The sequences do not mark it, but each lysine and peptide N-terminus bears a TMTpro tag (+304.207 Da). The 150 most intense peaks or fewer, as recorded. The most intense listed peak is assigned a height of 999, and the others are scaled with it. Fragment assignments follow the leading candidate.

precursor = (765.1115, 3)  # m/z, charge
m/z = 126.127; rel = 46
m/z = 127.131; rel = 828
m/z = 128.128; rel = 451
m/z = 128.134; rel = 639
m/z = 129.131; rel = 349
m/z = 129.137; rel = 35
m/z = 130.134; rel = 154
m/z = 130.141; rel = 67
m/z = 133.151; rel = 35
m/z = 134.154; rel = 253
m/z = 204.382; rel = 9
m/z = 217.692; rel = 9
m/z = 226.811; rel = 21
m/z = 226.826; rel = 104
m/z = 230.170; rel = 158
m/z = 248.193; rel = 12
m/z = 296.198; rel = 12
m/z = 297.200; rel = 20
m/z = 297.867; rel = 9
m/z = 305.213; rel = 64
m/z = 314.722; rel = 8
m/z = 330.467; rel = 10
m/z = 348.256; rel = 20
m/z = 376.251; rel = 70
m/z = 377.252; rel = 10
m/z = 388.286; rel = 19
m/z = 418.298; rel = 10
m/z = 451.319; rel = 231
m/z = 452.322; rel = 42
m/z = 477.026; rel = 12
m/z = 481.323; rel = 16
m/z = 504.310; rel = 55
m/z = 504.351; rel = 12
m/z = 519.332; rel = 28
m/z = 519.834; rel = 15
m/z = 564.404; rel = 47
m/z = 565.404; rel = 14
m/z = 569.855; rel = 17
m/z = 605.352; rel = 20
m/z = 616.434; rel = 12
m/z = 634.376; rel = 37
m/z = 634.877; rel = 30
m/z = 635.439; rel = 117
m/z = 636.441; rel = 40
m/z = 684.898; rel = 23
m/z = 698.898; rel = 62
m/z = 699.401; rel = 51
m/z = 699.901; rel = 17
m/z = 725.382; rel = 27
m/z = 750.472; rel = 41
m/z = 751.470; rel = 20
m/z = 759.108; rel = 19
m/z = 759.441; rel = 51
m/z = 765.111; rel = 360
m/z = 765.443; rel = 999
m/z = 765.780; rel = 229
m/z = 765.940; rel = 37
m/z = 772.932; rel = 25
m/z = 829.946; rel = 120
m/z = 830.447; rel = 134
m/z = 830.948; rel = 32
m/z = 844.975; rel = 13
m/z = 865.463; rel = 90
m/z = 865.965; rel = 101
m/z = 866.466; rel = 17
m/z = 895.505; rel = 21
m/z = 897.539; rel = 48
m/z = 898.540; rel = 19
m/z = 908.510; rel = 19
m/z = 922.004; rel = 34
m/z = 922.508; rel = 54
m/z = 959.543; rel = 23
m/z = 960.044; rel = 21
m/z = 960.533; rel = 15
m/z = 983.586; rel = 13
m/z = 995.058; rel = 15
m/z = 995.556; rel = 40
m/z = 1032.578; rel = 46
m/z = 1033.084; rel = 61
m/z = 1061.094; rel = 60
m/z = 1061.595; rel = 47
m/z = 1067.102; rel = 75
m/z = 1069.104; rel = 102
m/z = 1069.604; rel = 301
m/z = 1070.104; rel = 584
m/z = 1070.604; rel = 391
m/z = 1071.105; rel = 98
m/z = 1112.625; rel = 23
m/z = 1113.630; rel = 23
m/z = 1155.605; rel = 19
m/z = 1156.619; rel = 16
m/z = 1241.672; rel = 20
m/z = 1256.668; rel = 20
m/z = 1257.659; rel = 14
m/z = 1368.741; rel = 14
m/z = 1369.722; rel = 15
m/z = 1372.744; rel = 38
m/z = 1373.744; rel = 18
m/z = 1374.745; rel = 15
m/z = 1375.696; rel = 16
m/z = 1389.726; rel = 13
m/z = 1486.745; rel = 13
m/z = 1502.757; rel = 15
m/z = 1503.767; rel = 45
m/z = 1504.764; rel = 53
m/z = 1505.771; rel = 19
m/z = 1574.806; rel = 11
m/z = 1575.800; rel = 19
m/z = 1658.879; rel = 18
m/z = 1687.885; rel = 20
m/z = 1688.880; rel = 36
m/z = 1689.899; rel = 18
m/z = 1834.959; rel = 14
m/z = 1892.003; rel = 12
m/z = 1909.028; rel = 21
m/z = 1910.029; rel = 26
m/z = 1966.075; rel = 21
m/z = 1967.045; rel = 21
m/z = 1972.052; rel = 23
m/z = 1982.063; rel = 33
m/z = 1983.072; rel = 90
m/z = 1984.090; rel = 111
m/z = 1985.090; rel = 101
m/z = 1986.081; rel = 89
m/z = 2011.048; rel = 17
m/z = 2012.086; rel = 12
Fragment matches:
tag reporter 126.13
tag reporter 127.13
tag reporter 128.13
tag reporter 128.13
tag reporter 129.13
tag reporter 129.14
tag reporter 130.13
tag reporter 130.14
tag reporter 133.15
tag reporter 134.15
whole tag 305.21
a1 348.26
b1 376.25
b1 isotope 377.25
y1 451.32
y1 isotope 452.32
b2 504.31
b4^2+ 519.33
b4^2+ isotope 519.83
y2 564.40
y2 isotope 565.40
b5^2+ 569.86
b3 605.35
b6^2+ 634.38
b6^2+ isotope 634.88
y3 635.44
y3 isotope 636.44
b7^2+ 698.90
b7^2+ isotope 699.40
b7^2+ 2nd isotope 699.90
y4 750.47
y4 isotope 751.47
precursor-H2O^3+ 759.11
precursor-NH3^3+ 759.44
precursor^3+ 765.11
b9^2+ 829.95
b9^2+ isotope 830.45
b9^2+ 2nd isotope 830.95
y9^2+ 844.98
b10^2+ 865.46
b10^2+ isotope 865.97
b10^2+ 2nd isotope 866.47
y10^2+ 895.51
y5 897.54
y5 isotope 898.54
b11^2+ 922.00
b11^2+ isotope 922.51
y11^2+ 959.54
y11^2+ isotope 960.04
y7 1155.61
y8 1256.67
b9 1658.88
Ranked matches: {"AQTKTEEFDAIK": "99%"}
Molecular formula: C84[13C]21H172N18[15N]6O31
Calculated mass: 2292.3147 Da
Matched intensity: 52%
Cleavages seen: 11 of 11
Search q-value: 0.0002
Neutral mass: 2292.313 Da
Residues the ladder does not order: none

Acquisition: The enzyme used for digestion was trypsin. Instrument used: Orbitrap Fusion Lumos.